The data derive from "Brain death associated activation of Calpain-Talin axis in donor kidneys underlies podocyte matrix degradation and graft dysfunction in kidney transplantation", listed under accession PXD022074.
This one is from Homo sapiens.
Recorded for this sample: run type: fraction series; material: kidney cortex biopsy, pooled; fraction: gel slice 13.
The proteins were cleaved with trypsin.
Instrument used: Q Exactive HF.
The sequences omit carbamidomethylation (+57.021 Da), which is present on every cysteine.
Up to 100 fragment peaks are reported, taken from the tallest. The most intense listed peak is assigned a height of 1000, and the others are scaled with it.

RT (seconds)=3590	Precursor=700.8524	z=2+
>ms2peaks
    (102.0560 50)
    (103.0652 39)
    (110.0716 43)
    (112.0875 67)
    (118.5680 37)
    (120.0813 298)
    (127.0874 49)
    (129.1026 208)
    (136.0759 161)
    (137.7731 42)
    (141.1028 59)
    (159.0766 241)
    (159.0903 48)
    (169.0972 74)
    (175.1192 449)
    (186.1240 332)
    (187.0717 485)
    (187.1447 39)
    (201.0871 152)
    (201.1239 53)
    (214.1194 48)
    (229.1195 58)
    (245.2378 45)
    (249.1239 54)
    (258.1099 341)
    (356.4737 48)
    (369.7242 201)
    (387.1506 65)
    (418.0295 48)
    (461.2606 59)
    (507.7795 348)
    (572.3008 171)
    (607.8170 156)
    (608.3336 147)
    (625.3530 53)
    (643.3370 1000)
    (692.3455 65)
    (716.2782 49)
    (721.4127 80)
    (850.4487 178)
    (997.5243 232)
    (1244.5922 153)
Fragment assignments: y1+ +R at 175.1192; y4+ +FFR at 625.3530; y5++ +L at 369.7242; y7++ +FE at 507.7795; y8++ +E at 572.3008; y9++ +A at 607.8170; y10++ +A at 643.3370; b2+ +DA at 187.0717; b3+ +A at 258.1099; b4+ +E at 387.1506; y3-NH3+ at 461.2606; y4-NH3+ at 608.3336; y5-NH3+ at 721.4127; y6-NH3+ at 850.4487; y7-NH3+ at 997.5243; a2+ at 159.0766; p-NH3++ at 692.3455; AE internal at 201.0871; Imm-E at 102.0560; Imm-R-NH3 at 112.0875; Imm-F at 120.0813
Matches:
1. DAAEFELFFRR - 0.99
Mods: none | Chemical formula: C65H93N17O18 | Calculated mass: 1399.6884 Da | Precursor error: +1.3 ppm | Cleavages seen: 7 of 10 | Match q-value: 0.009 | Protein match: Nicotinate phosphoribosyltransferase (NAPRT, Q6XQN6) | Neutral mass: 1399.690 Da | Order not fixed by the main ion series: F5-E6, F8-R10